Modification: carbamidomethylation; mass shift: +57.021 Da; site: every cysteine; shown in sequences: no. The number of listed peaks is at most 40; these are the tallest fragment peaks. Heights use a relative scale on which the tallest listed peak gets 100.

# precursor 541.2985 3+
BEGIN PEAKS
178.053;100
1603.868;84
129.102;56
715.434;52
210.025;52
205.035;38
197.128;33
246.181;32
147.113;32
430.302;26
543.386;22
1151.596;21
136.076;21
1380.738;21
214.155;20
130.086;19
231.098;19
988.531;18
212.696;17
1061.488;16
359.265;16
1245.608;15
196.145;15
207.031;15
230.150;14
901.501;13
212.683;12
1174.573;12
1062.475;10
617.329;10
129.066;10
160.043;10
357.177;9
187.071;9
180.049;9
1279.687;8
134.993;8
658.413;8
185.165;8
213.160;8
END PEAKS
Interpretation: QITKYSGEGDLAIVK (99%)
PTMs: none
Mass error: +0.9 ppm
Cleavages seen: 12 of 14
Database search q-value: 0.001
From protein: Glutamyl endopeptidase (sspA, P0C1U8)
Location: 152-166
Taxon: Staphylococcus aureus
Marked peaks:
147.113 y1 +K
246.181 y2 +V
359.265 y3 +I
430.302 y4 +A
543.386 y5 +L
658.413 y6 +D
715.434 y7 +G
901.501 y9 +GE
988.531 y10 +S
1151.596 y11 +Y
1279.687 y12 +K
1380.738 y13 +T
129.102 y1-18
130.086 y1-17
617.329 b5-17
1061.488 b10-18
1062.475 b10-17
1174.573 b11-18
1245.608 b12-18
214.155 a2
185.165 internal IV-28
187.071 internal GE
213.160 internal IV
230.150 internal TK
357.177 internal GDLA
136.076 imm(Y)

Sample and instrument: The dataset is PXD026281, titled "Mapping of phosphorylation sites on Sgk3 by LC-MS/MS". This one is from Homo sapiens. Sample conditions: strain: Sf9 insect cells (expression host); material: purified recombinant Sgk3 protein; extract: GluC digest. Enzymatic digestion was performed using Glu-C. The instrument in this experiment was Q Exactive. Fragment peaks have been charge-reduced to 1+ wherever their charge could be determined.